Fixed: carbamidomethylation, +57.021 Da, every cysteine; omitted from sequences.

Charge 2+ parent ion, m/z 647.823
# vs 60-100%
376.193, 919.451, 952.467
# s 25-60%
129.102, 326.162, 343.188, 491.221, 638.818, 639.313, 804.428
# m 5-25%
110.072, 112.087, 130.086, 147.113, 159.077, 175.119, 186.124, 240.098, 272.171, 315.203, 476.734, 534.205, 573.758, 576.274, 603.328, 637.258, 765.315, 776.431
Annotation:
110.072: imm H
112.087: imm R-NH3
175.119: y1
326.162: b2-NH3
343.188: b2
376.193: y4
476.734: y9 2+
491.221: y5
638.818: p-H2O 2+
639.313: p-NH3 2+
776.431: a6
804.428: b6
919.451: b7
952.467: y9
Top candidate: WRPVQHDGSGR
Estimated probability: 90%
Mods: none; Theoretical neutral mass: 1293.6327 Da; Explained intensity: 78%; Bond coverage: 4 of 10; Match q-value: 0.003; Order not shown by the fragments: W1-R2, P3-H6, G8-G10

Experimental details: Organism(s): Methylocystis hydrogenophila. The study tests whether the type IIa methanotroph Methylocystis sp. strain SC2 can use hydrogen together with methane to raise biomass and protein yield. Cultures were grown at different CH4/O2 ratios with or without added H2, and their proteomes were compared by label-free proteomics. Experimental condition: strain: SC2; material: cells. Proteins were subjected to digestion with trypsin. The data come from Q Exactive.